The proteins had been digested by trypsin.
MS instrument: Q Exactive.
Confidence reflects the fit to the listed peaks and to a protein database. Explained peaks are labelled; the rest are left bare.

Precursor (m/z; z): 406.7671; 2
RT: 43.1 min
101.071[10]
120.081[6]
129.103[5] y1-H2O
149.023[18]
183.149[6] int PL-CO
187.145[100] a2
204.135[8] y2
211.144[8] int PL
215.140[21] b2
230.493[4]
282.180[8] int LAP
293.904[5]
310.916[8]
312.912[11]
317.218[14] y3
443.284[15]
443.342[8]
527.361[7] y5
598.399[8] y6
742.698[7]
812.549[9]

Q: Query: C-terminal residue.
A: Lysine, i.e. K.

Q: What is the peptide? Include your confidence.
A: TLAPLLGK 0.98